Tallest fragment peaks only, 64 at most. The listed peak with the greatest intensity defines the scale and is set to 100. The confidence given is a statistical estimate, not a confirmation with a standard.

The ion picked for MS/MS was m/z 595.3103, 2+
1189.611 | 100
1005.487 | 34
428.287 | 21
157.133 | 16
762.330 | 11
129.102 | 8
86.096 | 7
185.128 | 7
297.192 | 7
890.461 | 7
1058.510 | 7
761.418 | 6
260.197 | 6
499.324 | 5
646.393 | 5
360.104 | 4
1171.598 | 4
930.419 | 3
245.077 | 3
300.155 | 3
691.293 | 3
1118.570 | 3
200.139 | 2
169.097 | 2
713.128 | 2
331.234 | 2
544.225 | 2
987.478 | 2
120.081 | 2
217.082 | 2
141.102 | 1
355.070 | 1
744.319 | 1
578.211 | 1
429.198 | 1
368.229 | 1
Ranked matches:
1) ALDEDFAPAKL [99%]
Modifications: none
Monoisotopic mass: 1188.6027 Da
Explained intensity: 95%
Bonds covered: 10 of 10
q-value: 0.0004
From protein: LON peptidase N-terminal domain and RING finger protein 1 (LONRF1, Q17RB8)
Location: 307-317
Species: Homo sapiens
Residues whose order the peaks leave open: none
Peak annotations:
86.096: immonium L/I
120.081: immonium F
141.102: internal-AP-CO
157.133: a2
169.097: internal-AP
185.128: b2
200.139: internal-AK
217.082: internal-DE-CO
245.077: internal-DE
260.197: y2
297.192: internal-PAK
300.155: b3
331.234: y3
360.104: internal-DED
368.229: internal-APAK
428.287: y4
429.198: b4
499.324: y5
544.225: b5
646.393: y6
691.293: b6
744.319: b7-H2O
761.418: y7
762.330: b7
890.461: y8
930.419: b9
987.478: y9-H2O
1005.487: y9
1058.510: b10
1118.570: y10
1189.611: precursor

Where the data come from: The sample is from Homo sapiens. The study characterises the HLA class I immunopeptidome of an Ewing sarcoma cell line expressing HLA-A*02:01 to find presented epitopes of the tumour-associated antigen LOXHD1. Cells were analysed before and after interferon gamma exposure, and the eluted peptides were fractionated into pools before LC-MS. Experimental condition: run type: fraction series; strain: SK-N-MC expressing HLA-A*02:01; material: cells; health: Ewing sarcoma; treatment: untreated; extract: HLA class I peptides (bb7.2 immunoprecipitation); fraction: 2. Digestion enzyme: none used. Acquisition was done on Orbitrap Fusion.